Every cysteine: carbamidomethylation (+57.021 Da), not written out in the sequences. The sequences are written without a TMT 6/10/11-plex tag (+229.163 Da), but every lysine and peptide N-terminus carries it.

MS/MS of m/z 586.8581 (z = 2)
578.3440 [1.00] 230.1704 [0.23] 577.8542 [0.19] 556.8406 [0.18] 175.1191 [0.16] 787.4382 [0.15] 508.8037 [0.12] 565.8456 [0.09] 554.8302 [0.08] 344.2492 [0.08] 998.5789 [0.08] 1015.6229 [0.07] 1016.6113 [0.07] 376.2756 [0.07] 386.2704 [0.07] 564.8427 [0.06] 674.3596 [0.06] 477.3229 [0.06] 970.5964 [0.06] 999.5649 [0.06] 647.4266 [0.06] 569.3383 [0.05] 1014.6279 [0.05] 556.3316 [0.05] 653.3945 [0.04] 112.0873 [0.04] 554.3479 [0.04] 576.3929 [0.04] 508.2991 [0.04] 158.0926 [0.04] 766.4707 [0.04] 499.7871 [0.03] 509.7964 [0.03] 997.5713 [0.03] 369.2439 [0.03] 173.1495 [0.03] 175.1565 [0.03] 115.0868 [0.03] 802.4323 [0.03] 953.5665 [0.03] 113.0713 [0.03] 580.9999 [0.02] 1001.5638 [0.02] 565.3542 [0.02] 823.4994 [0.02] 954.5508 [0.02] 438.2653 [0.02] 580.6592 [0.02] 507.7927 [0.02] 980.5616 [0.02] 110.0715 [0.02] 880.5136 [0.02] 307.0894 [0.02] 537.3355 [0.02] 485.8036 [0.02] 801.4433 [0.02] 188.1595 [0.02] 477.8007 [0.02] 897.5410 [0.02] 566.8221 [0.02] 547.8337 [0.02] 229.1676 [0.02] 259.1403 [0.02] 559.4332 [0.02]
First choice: RLGGGLGGTR [90%]
Modifications: only the fixed ones
Monoisotopic mass: 1171.6988 Da
Intensity explained: 53%
Cleavages seen: 4 of 9
Protein: U1 small nuclear ribonucleoprotein 70 kDa (Snrnp70, Q62376)
Residues: 191-200
Precursor neutral mass: 1171.702 Da
Stretches of unproven order: G3-G8
Annotated peaks:
578.3440,prec-NH3++
230.1704,tag ion
577.8542,prec-H2O++
175.1191,y1
787.4382,y9
998.5789,b9
386.2704,b1
674.3596,y8
970.5964,a9
653.3945,b5-NH3
112.0873,Imm-R-NH3
158.0926,y1-NH3
766.4707,b6-NH3
823.4994,b7-NH3
880.5136,b8-NH3
897.5410,b8
259.1403,y2-NH3

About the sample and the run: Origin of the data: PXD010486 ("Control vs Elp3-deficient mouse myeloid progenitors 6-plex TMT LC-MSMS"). Taxon: Mus musculus. Sample conditions: material: bone marrow myeloid progenitor cells (Lineage- Sca1- Kit+); genotypes mixed: control (Elp3 floxed) and Elp3-deficient (Elp3 floxed vav-iCre), 3 each. Protein digestion was performed with trypsin. Note that the instrument was Q Exactive.